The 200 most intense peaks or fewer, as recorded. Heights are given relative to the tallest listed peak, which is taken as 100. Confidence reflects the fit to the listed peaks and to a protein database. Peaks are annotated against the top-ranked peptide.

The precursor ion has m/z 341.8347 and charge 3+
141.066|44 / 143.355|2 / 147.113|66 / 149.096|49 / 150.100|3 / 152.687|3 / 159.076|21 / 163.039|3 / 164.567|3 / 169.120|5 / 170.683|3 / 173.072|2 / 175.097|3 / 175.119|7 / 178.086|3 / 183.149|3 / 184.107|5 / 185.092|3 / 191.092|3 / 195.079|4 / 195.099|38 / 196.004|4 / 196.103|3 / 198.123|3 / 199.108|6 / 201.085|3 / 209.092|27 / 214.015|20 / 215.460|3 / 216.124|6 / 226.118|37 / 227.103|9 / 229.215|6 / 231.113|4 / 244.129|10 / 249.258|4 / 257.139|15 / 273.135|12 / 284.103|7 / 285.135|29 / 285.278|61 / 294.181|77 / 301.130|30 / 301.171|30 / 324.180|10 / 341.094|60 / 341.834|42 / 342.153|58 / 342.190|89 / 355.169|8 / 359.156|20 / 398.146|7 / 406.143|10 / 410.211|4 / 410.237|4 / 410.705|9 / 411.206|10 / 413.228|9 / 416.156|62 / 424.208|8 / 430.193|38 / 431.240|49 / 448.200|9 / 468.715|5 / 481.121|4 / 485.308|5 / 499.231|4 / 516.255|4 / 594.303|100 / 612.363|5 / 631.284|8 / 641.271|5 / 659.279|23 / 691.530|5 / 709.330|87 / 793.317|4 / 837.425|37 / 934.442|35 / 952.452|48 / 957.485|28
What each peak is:
- 147.11: y1
- 294.18: y2
- 431.24: y3
- 216.12: y3++
- 594.30: y4
- 709.33: y5
- 355.17: y5++
- 837.43: y6
- 952.45: y7
- 430.19: b4
- 413.23: y3-H2O
- 410.21: y6-H2O++
- 410.71: y6-NH3++
- 934.44: y7-H2O
- 159.08: a2
- 341.83: precursor+++
- 244.13: int. DK
- 257.14: int. HF-CO
- 273.14: int. YH-CO
- 285.14: int. HF
- 301.13: int. YH
- 359.16: int. DKD
- 416.16: int. DYH
- 448.20: int. YHF
Top hit: ADKDYHFK [99%]
Formula: C47H66N12O14 | Precursor error: +0.1 ppm | Explained intensity: 52% | Bond coverage: 7 of 7 | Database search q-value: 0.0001 | From protein: Nucleophosmin (Npm1, Q61937) | Residues: 25-32 | Measured neutral mass: 1022.482 Da | Residues the ladder does not order: none

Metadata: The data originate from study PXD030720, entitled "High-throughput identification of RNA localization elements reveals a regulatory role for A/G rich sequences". The material is from Mus musculus. Sample conditions: material: RNA pull-down eluate from differentiated neuronal cell lysate; extract: desthiobiotinylated RNA affinity purification. The peptides result from digestion with trypsin. The measurements were made on Q Exactive HF. Fragment peaks have been charge-reduced to 1+ wherever their charge could be determined.